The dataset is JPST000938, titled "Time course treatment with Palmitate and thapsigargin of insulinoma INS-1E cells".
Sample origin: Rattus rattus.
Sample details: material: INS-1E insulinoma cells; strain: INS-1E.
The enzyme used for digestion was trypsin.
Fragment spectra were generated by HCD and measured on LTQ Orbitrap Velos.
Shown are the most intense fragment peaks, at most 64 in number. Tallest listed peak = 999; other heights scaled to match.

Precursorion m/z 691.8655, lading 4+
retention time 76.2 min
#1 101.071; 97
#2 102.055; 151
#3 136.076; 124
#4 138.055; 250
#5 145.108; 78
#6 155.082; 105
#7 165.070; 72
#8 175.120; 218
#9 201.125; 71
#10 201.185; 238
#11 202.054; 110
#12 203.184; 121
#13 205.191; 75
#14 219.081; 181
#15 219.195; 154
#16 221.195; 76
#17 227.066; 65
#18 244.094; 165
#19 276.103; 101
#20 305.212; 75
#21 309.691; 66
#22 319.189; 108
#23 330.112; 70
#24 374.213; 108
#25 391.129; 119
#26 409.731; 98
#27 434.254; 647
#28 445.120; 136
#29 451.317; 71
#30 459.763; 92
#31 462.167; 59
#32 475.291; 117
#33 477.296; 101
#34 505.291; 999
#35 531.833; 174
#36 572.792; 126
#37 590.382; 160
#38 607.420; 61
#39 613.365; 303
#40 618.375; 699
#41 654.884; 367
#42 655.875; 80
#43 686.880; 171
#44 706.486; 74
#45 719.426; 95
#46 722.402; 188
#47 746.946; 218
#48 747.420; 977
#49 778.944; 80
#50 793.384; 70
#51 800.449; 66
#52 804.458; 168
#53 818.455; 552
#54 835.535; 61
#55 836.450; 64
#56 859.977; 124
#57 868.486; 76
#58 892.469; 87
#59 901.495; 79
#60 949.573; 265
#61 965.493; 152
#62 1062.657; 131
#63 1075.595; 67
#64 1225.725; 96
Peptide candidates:
1. (itraq8)-EALEAM(ox)QDLAM(ox)YINEVK(itraq8)R 99%
Calculated monoisotopic mass: 2763.4397 Da; Precursor mass error: -2.4 ppm; Cleavages seen: 17 of 17; From protein: Vav guanine nucleotide exchange factor 2 (Vav2, A0ABK0LN59); Residues: 361-378
Explained peaks: 101.071: imm(Q), 102.055: imm(E), 136.076: imm(Y), 175.120: y1, 219.081: internal-AM(ox), 244.094: internal-QD, 276.103: internal-M(ox)Q, 305.212: cleaved tag, 391.129: internal-M(ox)QD, 434.254: b1, 462.167: internal-AM(ox)QD, 475.291: y5++, 477.296: a2, 505.291: b2, 531.833: y6++, 590.382: a3, 607.420: y2, 613.365: y7++, 618.375: b3, 654.884: y8-CH4SO++, 686.880: y8++, 706.486: y3, 719.426: a4, 722.402: y9++, 746.946: y10-CH4SO++, 747.420: b4, 778.944: y10++, 800.449: b5-H2O, 804.458: y11-CH4SO++, 818.455: b5, 835.535: y4, 836.450: y11++, 901.495: b6-CH4SO, 949.573: y5, 965.493: b6, 1062.657: y6, 1225.725: y7